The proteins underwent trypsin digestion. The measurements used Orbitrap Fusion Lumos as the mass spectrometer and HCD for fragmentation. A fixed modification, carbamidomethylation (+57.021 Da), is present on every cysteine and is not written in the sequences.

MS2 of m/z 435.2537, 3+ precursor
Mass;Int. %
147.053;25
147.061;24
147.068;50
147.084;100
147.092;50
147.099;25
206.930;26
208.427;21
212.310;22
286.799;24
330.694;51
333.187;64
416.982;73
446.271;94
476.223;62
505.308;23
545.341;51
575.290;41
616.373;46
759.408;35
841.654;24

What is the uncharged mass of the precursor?
1302.739 Da, the result of (m/z minus 1.00728) times 3.

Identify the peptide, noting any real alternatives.
GFRDVIAVLSAR (firm, 99%)

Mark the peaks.
333.187 (y3); 446.271 (y4); 545.341 (y5); 616.373 (y6); 476.223 (b4); 575.290 (b5); 759.408 (b7)

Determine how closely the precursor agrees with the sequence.
That is an error of -1.2 ppm, since the calculated m/z is 435.2542.

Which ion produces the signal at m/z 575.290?
m/z 575.290 corresponds to b5, i.e. the first 5 residues (GFRDV), charge 1+.

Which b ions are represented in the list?
b4, b5 and b7.